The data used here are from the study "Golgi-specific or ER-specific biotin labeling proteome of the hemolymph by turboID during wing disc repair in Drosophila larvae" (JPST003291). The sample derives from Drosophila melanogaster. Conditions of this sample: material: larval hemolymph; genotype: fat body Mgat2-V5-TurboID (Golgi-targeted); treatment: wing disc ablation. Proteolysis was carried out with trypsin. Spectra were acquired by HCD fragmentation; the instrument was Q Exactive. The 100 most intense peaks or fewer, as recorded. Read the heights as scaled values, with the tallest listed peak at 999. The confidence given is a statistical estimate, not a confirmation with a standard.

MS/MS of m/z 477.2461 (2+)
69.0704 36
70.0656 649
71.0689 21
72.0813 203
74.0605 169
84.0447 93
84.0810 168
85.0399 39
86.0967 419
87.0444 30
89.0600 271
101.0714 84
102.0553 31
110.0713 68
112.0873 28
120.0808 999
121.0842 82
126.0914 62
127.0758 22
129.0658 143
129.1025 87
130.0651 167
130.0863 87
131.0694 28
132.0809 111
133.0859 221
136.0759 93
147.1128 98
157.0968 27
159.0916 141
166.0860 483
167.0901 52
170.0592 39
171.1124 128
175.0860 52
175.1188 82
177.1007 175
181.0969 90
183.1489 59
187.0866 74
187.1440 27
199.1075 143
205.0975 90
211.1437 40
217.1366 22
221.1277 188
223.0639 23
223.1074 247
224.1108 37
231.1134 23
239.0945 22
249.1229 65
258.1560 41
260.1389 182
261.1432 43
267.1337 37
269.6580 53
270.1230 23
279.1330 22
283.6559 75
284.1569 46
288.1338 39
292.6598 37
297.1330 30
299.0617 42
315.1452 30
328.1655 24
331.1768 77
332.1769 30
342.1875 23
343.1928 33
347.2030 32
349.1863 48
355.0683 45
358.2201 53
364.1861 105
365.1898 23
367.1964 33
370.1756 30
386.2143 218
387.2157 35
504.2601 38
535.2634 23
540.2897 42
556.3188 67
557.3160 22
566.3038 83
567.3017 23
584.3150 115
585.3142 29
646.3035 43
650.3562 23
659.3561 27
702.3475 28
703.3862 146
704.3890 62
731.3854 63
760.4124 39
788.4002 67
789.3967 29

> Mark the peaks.
imm P 70.0656
imm P M+1 71.0689
imm T 74.0605
imm Q-NH3 84.0447
imm Q 101.0714
imm R-NH3 112.0873
imm F 120.0808
imm F M+1 121.0842
y1 166.0860
y1 M+1 167.0901
y2-H2O 205.0975
y2 223.1074
y2 M+1 224.1108
b2 258.1560
b5-H2O++ 283.6559
b5-H2O++ M+1 284.1569
b5++ 292.6598
a3 358.2201
y3 370.1756
b3 386.2143
b3 M+1 387.2157
a5 556.3188
b5-H2O 566.3038
b5-H2O M+1 567.3017
b5 584.3150
b5 M+1 585.3142
a6 703.3862
a6 M+1 704.3890
b6 731.3854
a7 760.4124
b7 788.4002
b7 M+1 789.3967

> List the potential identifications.
* RTQPTFGF (0.90)